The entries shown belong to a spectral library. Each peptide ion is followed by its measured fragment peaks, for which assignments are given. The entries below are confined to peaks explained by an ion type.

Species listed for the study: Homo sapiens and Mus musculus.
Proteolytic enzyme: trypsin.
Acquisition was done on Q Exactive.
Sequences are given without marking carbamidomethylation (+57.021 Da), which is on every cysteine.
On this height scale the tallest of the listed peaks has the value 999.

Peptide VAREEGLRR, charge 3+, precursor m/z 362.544
(86.0968 143) [immonium L/I]
(112.0871 132) [immonium R-NH3]
(143.1175 111) [a2]
(171.1118 41) [b2]
(175.1186 396) [y1]
(251.1658 415) [y4++]
(315.6874 273) [y5++]
(327.2141 46) [b3]
(329.5189 46) [y8+++]
(356.8663 110) [precursor-NH3+++]
(380.2070 64) [y6++]
(449.7466 123) [y7-NH3++]
(456.2575 162) [b4]
(485.2637 999) [y8-NH3++]
(493.7738 57) [y8++]
(557.2990 51) [a5]
(585.2966 88) [b5]
Match confidence: 99%